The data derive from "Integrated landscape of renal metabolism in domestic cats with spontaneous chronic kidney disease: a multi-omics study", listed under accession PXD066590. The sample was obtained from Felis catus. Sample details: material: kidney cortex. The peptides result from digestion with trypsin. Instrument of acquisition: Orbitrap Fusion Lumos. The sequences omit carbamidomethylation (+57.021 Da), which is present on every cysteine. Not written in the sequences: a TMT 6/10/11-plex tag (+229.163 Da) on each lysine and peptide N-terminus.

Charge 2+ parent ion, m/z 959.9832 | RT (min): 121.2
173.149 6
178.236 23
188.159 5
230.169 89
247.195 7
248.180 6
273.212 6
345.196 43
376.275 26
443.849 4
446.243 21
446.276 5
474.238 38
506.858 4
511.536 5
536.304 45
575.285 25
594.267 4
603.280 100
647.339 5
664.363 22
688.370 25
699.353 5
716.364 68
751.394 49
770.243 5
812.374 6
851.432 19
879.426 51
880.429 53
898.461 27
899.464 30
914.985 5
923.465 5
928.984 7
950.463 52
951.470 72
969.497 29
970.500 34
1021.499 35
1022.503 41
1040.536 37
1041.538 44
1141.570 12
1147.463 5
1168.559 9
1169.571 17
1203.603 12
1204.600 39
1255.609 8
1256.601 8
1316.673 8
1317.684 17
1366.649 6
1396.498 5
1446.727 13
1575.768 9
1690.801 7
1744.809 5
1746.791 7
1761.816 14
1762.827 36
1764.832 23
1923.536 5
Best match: DEELYAAFSQCK
Confidence: 0.99
Formula: C79[13C]8H133N17[15N]2O27S; Theoretical neutral mass: 1917.9548 Da; Backbone bonds with an ion: 11 of 11; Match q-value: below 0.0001; Taxon: Felis catus; Observed mass: 1917.952 Da; Order not fixed by the main ion series: none
Peak labels: 230.169 = tag ion, 345.196 = b1, 376.275 = y1, 446.243 = a2, 474.238 = b2, 536.304 = y2, 575.285 = a3, 603.280 = b3, 647.339 = y3-NH3, 664.363 = y3, 688.370 = a4, 716.364 = b4, 751.394 = y4, 851.432 = a5, 879.426 = b5, 880.429 = b5 iso1, 898.461 = y5, 899.464 = y5 iso1, 950.463 = b6, 951.470 = prec-NH3++, 969.497 = y6, 970.500 = y6 iso1, 1021.499 = b7, 1022.503 = b7 iso1, 1040.536 = y7, 1041.538 = y7 iso1, 1168.559 = b8, 1203.603 = y8, 1255.609 = b9, 1256.601 = b9 iso1, 1316.673 = y9